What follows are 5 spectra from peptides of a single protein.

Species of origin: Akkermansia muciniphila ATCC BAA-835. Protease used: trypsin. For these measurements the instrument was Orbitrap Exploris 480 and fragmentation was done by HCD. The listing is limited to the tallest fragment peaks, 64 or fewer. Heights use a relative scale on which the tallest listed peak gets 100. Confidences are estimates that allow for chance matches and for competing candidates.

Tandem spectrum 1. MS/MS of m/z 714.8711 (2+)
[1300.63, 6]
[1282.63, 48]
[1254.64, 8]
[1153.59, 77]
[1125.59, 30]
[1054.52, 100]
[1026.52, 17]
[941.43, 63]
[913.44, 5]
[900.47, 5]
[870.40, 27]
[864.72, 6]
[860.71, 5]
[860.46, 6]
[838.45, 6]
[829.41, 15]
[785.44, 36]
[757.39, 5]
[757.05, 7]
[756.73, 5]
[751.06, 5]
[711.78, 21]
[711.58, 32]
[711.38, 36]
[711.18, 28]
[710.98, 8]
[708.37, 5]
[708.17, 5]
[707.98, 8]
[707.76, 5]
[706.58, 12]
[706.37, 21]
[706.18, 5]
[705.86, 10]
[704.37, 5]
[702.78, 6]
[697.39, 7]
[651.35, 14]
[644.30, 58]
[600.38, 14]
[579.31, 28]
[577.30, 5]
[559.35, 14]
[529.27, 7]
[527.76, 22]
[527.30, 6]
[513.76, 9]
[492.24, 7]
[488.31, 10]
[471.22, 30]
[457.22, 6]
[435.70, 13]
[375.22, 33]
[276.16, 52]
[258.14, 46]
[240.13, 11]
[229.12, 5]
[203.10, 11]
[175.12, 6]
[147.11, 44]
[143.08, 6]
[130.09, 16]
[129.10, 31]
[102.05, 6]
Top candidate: AAETRDPEALVEK (very strong, 99%)
Marked peaks: {"imm. E": 102.05, "y1-H2O": 129.10, "y1-NH3": 130.09, "b2": 143.08, "y1": 147.11, "internal VE": 229.12, "y2-H2O": 258.14, "y2": 276.16, "y3": 375.22, "b8++": 435.70, "b9++": 471.22, "y4": 488.31, "b10++": 527.76, "b5": 529.27, "y5": 559.35, "b11++": 577.30, "y10++": 579.31, "b6": 644.30, "y7": 785.44, "b8": 870.40, "y8": 900.47, "a9": 913.44, "b9": 941.43, "a10": 1026.52, "b10": 1054.52, "a11": 1125.59, "b11": 1153.59, "a12": 1254.64, "b12": 1282.63}

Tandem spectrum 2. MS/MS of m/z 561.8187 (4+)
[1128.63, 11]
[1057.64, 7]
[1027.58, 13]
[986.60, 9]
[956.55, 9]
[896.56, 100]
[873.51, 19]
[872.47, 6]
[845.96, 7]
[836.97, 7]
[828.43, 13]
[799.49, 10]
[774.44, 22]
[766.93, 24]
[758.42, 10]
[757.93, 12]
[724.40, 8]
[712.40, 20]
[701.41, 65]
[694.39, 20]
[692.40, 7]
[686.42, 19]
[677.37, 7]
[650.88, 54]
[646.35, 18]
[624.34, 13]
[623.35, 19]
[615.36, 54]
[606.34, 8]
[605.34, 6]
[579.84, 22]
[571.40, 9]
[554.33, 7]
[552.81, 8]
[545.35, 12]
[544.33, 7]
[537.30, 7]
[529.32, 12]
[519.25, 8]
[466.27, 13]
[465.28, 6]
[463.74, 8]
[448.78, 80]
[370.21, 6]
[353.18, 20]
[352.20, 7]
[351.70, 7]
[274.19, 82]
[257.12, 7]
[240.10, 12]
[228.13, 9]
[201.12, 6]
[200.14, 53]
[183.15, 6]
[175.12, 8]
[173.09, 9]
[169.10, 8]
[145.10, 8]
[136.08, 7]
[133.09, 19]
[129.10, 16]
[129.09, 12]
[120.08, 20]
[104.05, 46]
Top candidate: QQLLASAMTAATALVKKEDVR (very strong, 99%)
Marked peaks: {"imm. M": 104.05, "internal TA-CO": 145.10, "internal TA": 173.09, "y1": 175.12, "b2-NH3": 240.10, "b2": 257.12, "y2": 274.19, "b3-H2O": 352.20, "b3-NH3": 353.18, "b3": 370.21, "b4-H2O": 465.28, "b4-NH3": 466.27, "y9++": 529.32, "b5-NH3": 537.30, "b5": 554.33, "y10++": 579.84, "y11++": 615.36, "b6-H2O": 623.35, "b6-NH3": 624.34, "y5": 646.35, "y12++": 650.88, "y13-H2O++": 692.40, "b7-H2O": 694.39, "y13++": 701.41, "b7": 712.40, "y14-H2O++": 757.93, "y14-NH3++": 758.42, "y14++": 766.93, "y6": 774.44, "y16-H2O++": 836.97, "y16++": 845.96, "y17-H2O++": 872.47, "y7": 873.51, "y8": 986.60, "y9": 1057.64}

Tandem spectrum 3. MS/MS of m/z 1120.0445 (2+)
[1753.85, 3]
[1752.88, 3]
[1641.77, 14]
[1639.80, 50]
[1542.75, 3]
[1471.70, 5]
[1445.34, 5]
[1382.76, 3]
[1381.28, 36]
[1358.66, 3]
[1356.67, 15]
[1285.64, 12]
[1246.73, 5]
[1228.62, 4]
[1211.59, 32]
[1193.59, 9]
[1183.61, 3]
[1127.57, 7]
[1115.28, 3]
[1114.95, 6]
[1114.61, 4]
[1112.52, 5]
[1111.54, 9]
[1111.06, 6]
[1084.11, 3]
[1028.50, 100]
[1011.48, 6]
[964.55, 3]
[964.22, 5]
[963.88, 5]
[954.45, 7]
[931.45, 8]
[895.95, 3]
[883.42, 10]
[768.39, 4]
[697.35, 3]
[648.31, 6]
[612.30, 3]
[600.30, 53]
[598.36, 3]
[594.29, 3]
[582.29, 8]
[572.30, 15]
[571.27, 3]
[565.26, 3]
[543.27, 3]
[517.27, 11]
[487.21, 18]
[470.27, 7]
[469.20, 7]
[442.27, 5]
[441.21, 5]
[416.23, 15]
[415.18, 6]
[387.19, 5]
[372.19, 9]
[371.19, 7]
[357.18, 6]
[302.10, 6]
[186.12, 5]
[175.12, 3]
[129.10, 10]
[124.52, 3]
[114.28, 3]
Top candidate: GKGEDIPADAGTVPPWMTPSGR (very strong, 99%)
Marked peaks: {"y1": 175.12, "b2": 186.12, "internal GED": 302.10, "b4": 372.19, "internal PWM": 415.18, "y4": 416.23, "b5-H2O": 469.20, "b5": 487.21, "y5": 517.27, "a6": 572.30, "b6-H2O": 582.29, "b6": 600.30, "y6": 648.31, "b7": 697.35, "b8": 768.39, "b9": 883.42, "y8": 931.45, "b10": 954.45, "b11": 1011.48, "y9": 1028.50, "parent-NH3++": 1111.54, "b12": 1112.52, "y10": 1127.57, "b13-H2O": 1193.59, "b13": 1211.59, "y11": 1228.62, "y12": 1285.64, "y13": 1356.67, "y14": 1471.70, "y15": 1542.75, "y16": 1639.80, "y17": 1752.88}

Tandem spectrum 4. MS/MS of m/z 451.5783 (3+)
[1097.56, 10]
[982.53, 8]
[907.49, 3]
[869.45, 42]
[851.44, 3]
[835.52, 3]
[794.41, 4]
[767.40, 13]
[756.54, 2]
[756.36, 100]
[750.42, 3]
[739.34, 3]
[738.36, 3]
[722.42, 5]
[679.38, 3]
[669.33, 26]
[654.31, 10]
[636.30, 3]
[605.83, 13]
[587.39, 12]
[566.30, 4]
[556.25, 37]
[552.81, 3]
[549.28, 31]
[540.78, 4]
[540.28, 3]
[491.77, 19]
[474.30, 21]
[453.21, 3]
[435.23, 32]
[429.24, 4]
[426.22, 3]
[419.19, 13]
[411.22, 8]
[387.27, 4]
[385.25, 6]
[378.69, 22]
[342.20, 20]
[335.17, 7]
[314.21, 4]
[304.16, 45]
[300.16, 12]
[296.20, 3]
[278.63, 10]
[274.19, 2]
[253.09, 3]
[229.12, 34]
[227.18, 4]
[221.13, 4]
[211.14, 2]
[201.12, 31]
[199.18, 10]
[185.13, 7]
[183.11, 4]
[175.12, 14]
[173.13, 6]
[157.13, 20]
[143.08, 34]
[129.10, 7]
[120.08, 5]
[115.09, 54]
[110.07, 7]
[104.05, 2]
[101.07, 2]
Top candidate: AALDLLSLHDER (very strong, 99%)
Marked peaks: {"imm. H": 110.07, "a2": 115.09, "b2": 143.08, "internal AL-CO": 157.13, "internal LS-CO": 173.13, "y1": 175.12, "internal LS-H2O": 183.11, "internal AL": 185.13, "internal LL-CO": 199.18, "internal LS": 201.12, "internal LL": 227.18, "internal LD": 229.12, "internal HD": 253.09, "y4++": 278.63, "internal LLS-H2O": 296.20, "internal ALD": 300.16, "y2": 304.16, "internal LLS": 314.21, "y5++": 335.17, "internal LDL": 342.20, "y6++": 378.69, "y3": 419.19, "y7-H2O++": 426.22, "internal DLLS": 429.24, "y7++": 435.23, "internal SLHD": 453.21, "y8++": 491.77, "y9++": 549.28, "y4": 556.25, "y10++": 605.83, "y5": 669.33, "y6-H2O": 738.36, "y6-NH3": 739.34, "y6": 756.36, "y7-H2O": 851.44, "y7": 869.45, "y8": 982.53, "y9": 1097.56}

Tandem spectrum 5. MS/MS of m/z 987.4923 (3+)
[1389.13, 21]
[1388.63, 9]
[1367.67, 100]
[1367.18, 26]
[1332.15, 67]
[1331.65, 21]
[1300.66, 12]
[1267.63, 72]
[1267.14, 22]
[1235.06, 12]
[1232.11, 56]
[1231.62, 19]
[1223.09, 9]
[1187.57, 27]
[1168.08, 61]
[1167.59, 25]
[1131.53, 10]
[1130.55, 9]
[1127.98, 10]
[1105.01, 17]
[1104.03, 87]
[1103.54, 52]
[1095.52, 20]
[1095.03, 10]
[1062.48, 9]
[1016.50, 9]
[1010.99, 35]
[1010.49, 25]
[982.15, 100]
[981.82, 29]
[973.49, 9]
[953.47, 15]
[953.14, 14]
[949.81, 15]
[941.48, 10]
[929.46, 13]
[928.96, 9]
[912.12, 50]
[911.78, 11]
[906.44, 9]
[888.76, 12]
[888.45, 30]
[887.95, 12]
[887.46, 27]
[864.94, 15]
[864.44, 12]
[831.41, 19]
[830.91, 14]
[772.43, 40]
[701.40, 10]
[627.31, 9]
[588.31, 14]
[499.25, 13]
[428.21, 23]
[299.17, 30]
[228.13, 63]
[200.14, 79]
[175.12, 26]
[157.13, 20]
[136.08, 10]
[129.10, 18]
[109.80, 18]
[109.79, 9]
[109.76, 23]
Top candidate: NLAEAQKWYERAAELGNEDALANVER (very strong, 99%)
Marked peaks: {"imm. Y": 136.08, "y1": 175.12, "a2": 200.14, "b2": 228.13, "b3": 299.17, "b4": 428.21, "b5": 499.25, "y5": 588.31, "b6": 627.31, "y6": 701.40, "y7": 772.43, "b14++": 830.91, "b14++ M+1": 831.41, "y16++": 864.44, "y16++ M+1": 864.94, "y8": 887.46, "y24+++": 911.78, "y17++": 928.96, "y17++ M+1": 929.46, "b8": 941.48, "parent-NH3+++": 981.82, "parent-NH3+++ M+1": 982.15, "y18++": 1010.49, "y18++ M+1": 1010.99, "y9": 1016.50, "b19++": 1095.03, "b19++ M+1": 1095.52, "y19++": 1103.54, "y10": 1130.55, "y20++": 1167.59, "y11": 1187.57, "y21-NH3++": 1223.09, "y21++": 1231.62, "y22++": 1267.14, "y12": 1300.66, "y23++": 1331.65, "y24++": 1367.18}

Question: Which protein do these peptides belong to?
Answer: Sel1 domain protein repeat-containing protein (Amuc_2163, B2UPU2).

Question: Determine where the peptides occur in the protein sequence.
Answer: AALDLLSLHDER (344-355), GKGEDIPADAGTVPPWMTPSGR (664-685), QQLLASAMTAATALVKKEDVR (736-756), AAETRDPEALVEK (785-797), NLAEAQKWYERAAELGNEDALANVER (885-910).

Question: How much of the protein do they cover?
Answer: Residues covered: 94; residues in the protein: 920; coverage: 10%.